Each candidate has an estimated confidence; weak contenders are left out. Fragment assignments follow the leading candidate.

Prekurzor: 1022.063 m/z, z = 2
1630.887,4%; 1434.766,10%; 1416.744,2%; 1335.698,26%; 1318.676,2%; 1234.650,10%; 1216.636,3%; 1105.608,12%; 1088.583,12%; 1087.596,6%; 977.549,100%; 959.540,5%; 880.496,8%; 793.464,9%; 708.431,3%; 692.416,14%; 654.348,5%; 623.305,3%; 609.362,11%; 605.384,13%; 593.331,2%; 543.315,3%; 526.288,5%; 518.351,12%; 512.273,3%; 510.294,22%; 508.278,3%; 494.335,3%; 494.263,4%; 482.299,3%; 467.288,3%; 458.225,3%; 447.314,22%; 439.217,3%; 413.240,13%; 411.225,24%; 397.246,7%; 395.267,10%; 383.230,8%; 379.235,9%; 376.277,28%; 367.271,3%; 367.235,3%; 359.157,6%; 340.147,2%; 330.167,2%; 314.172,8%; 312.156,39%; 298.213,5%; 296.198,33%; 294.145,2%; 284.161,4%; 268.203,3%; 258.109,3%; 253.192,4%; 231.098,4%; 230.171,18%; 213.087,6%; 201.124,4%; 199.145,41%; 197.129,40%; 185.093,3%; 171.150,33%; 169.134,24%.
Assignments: y1+ +K(+229.16) = 376.277; y2+ +A = 447.314; y3+ +A = 518.351; y4+ +S = 605.384; y5+ +S = 692.416; y6+ +T = 793.464; y7+ +S = 880.496; y8+ +P = 977.549; y9+ +Q = 1105.608; y10+ +E = 1234.650; y11+ +T = 1335.698; y12+ +V = 1434.766; y14+ +PV = 1630.887; b2+ +VV = 199.145; b3+ +V = 298.213; b4+ +D = 413.240; b5+ +P = 510.294; b6+ +V = 609.362; b7+ +V = 708.431; y8-H2O+ = 959.540; y9-H2O+ = 1087.596; y9-NH3+ = 1088.583; y10-H2O+ = 1216.636; y11-NH3+ = 1318.676; y12-H2O+ = 1416.744; a2+ = 171.150; a5+ = 482.299; PV-CO internal = 169.134; PS internal = 185.093; PV internal = 197.129; VT internal = 201.124; DP internal = 213.087; TE internal = 231.098; EQ internal = 258.109; PVV internal = 296.198; VDP internal = 312.156; VVD internal = 314.172; VTE internal = 330.167; TEQ internal = 359.157; PVVT internal = 397.246; VVDP internal = 411.225; VTEQ internal = 458.225; PVVTE internal = 526.288; PVVTEQ internal = 654.348; whole tag = 230.171
Sequence: VVVDPVVTEQPSTSSAAK(+229.16)
Estimated confidence: high
PTMs: a TMT 6/10/11-plex tag on K18
Chemical formula: C86[13C]4H152N21[15N]O31
Calculated monoisotopic mass: 2042.1098 Da
Share of listed intensity explained: 90%
Bonds covered: 16 of 17
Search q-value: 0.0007
Protein: PH-interacting protein (PHIP, Q8WWQ0)
Protein positions: 1511-1528
Neutral mass: 2042.111 Da
Stretches of unproven order: none

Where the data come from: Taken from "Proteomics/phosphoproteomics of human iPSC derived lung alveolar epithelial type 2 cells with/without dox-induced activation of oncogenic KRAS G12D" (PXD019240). Source organism: Homo sapiens. Proteins were digested with trypsin. The instrument used was Q Exactive HF-X. These are deconvoluted peaks, so an ion of higher charge, the precursor included, can appear at its 1+ m/z.